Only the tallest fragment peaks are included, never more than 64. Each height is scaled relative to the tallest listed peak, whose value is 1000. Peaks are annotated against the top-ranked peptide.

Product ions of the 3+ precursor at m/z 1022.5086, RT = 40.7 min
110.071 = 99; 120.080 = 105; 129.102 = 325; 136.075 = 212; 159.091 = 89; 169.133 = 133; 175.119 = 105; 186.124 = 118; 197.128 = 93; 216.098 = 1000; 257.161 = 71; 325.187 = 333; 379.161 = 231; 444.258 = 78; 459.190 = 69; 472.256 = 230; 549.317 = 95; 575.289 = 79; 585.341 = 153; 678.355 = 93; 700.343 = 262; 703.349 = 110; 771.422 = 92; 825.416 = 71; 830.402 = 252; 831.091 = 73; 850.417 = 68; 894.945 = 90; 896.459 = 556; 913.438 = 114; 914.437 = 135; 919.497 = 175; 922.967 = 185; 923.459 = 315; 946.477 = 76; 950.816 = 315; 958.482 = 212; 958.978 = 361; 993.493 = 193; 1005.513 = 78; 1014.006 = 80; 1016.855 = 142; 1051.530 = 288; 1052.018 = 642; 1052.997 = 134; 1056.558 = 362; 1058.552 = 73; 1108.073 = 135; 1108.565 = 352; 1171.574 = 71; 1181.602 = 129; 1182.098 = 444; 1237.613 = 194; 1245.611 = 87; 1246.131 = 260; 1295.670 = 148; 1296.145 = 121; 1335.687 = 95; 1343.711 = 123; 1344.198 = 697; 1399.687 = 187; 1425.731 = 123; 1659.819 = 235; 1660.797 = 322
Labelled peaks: nothing assigned
Proposed peptide: no confident match
Precursor neutral mass: 3064.504 Da

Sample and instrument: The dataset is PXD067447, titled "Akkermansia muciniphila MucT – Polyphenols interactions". Sample organism: Akkermansia muciniphila ATCC BAA-835. Conditions of this sample: strain: MucT (ATCC BAA-835); material: cells; medium: basal medium; treatment: vehicle control; time: 21 h. The enzyme used for digestion was trypsin. Run on Orbitrap Exploris 480, fragmented with HCD.